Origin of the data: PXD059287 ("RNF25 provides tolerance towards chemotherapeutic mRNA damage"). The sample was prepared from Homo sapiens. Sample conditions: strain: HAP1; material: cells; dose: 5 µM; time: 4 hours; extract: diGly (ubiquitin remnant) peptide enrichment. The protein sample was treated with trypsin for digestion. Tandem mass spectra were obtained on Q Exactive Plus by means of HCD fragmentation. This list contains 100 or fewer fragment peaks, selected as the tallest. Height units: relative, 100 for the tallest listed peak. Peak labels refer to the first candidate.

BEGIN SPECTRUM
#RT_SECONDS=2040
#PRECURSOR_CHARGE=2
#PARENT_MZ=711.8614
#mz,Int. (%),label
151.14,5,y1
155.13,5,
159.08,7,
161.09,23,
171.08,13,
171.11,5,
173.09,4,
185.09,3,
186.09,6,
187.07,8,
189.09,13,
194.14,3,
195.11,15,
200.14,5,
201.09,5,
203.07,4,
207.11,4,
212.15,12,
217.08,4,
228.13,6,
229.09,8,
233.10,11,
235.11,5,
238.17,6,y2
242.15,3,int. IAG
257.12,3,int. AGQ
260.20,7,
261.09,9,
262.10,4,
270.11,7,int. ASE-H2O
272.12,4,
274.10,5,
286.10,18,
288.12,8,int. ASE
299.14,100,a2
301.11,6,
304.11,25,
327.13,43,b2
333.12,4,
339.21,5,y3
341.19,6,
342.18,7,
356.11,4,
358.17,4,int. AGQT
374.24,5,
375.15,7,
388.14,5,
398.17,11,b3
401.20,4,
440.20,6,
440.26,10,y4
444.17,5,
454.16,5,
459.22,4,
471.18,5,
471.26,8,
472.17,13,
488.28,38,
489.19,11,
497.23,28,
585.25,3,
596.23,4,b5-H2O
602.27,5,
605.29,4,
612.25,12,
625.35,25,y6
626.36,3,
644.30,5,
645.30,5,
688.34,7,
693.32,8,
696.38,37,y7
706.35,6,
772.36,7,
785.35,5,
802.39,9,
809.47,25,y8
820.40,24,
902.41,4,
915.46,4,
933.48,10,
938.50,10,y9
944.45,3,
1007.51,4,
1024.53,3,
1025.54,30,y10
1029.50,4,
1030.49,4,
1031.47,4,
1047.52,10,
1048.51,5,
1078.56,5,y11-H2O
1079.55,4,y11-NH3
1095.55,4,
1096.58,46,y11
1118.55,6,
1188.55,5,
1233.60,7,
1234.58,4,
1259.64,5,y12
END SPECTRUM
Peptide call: YYASEIAGQTTSK(+4.03)
Chance of being right: 99%
Mass error: +7.5 ppm; Protein: Short/branched chain specific acyl-CoA dehydrogenase, mitochondrial (ACADSB, P45954); Taxon: Homo sapiens; Order not fixed by the main ion series: G8-Q9